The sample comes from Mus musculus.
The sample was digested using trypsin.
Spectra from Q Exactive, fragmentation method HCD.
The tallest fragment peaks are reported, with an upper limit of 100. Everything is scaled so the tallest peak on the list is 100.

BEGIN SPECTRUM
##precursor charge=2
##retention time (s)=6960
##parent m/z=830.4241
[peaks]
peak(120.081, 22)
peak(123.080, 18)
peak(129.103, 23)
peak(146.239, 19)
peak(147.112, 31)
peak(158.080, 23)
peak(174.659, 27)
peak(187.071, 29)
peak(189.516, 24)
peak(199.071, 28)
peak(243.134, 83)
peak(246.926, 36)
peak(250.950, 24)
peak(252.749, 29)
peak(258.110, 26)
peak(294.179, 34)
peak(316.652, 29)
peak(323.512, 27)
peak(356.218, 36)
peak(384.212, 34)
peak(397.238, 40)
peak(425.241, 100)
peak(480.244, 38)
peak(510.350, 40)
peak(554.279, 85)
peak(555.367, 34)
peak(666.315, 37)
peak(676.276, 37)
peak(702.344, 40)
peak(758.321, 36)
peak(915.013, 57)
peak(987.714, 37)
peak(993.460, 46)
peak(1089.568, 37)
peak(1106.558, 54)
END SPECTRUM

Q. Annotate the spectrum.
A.
  120.081 imm F
  129.103 y1-H2O
  147.112 y1
  199.071 b2
  294.179 y2
  356.218 int ILE
  425.241 b4
  480.244 y4
  554.279 b5
  666.315 y5
  1106.558 y9

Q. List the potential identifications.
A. [Gln->pyro-Glu]-QSILELAQQWGEFK
Match confidence: high
Could also be: none

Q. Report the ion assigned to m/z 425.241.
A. The annotation at m/z 425.241 is b4, which stands for the first 4 residues (QSIL), charge 1+.

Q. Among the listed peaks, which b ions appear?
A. b2, b4 and b5.

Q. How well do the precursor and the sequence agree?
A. The deviation from the calculated m/z of 830.4225 is +1.9 ppm.